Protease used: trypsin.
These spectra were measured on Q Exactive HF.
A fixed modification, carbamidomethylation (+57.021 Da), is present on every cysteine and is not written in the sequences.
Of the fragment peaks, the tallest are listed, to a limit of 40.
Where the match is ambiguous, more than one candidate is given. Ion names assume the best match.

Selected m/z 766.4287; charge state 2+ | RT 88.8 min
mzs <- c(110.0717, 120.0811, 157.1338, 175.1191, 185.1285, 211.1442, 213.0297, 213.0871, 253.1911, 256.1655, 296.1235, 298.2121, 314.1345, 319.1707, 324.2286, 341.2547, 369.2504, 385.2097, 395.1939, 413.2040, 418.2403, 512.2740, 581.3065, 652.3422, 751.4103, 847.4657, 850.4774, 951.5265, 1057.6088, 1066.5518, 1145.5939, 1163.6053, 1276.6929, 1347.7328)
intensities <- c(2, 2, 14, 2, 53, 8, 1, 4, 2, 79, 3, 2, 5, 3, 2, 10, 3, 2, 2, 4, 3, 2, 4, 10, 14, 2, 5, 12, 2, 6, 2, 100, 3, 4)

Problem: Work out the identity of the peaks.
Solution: [(1163.6053, "y11"), (256.1655, "b3"), (185.1285, "b2"), (157.1338, "a2"), (751.4103, "y7"), (951.5265, "y9"), (652.3422, "y6"), (341.2547, "a4"), (211.1442, "int. LP"), (1066.5518, "y10"), (314.1345, "int. PDT"), (850.4774, "y8"), (581.3065, "y5"), (213.0871, "int. PD"), (413.2040, "int. PDTV"), (1347.7328, "y13"), (369.2504, "b4"), (1276.6929, "y12"), (319.1707, "y3"), (418.2403, "y4"), (296.1235, "int. PDT-H2O"), (512.2740, "int. PDTVV"), (175.1191, "y1"), (1145.5939, "y11-H2O")]

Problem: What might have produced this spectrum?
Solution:
  LAALPDTVVAYVSGR	0.99